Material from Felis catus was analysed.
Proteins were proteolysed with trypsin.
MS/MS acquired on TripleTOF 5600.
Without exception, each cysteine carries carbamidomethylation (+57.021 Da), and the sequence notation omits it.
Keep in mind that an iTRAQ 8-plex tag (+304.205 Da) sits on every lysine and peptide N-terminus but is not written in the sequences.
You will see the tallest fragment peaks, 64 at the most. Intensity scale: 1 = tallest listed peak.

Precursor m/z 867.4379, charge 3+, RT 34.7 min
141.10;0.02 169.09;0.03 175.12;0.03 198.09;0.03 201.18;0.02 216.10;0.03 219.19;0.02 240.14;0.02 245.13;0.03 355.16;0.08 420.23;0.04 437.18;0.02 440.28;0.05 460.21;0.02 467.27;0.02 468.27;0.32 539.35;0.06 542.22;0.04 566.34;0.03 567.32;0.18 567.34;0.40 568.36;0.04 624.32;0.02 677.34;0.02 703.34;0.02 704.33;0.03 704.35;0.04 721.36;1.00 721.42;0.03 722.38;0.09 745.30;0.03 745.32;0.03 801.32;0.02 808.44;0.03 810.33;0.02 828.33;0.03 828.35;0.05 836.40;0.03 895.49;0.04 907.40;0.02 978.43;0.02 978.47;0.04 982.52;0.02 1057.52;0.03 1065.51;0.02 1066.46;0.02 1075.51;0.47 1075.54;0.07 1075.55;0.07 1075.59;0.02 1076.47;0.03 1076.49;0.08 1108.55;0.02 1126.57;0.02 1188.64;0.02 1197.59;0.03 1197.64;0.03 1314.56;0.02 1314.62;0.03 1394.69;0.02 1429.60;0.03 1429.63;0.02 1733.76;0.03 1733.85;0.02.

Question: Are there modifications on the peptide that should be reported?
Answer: No reportable modification.

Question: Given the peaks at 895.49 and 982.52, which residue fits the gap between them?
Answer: The gap comes to 87.03. The residue that fits is serine (S), residue mass 87.03.

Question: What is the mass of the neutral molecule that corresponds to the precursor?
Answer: By the relation M = (m/z − 1.00728) × 3, M is 2599.292 Da.

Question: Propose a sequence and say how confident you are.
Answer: YVPGSSSGSANTLPAADPFTGSGR
Reliability: 99%
Other possibilities: none

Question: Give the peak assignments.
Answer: y1 = 175.12; internal-NT-H2O = 198.09; internal-NT = 216.10; internal-PAA = 240.14; internal-PF = 245.13; internal-PAAD = 355.16; a1 = 440.28; y5-NH3 = 460.21; b1 = 468.27; a2 = 539.35; b2 = 567.34; y6 = 624.32; y7-H2O = 703.34; y7-NH3 = 704.33; y7 = 721.36; b4 = 721.42; b5 = 808.44; y8 = 836.40; b6 = 895.49; y10 = 978.47; b7 = 982.52; y11-H2O = 1057.52; y11 = 1075.51; b9-H2O = 1108.55; b9 = 1126.57; b10 = 1197.59; b12-H2O = 1394.69

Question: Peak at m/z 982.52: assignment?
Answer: Identity of m/z 982.52: b7 - the first 7 residues (YVPGSSS), charge 1+.

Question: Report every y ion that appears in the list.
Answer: y1, y6, y7, y8, y10 and y11.

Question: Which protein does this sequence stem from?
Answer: Phospholipase A2 activating protein (PLAA, A0ABI7YV21), residues 477 to 500.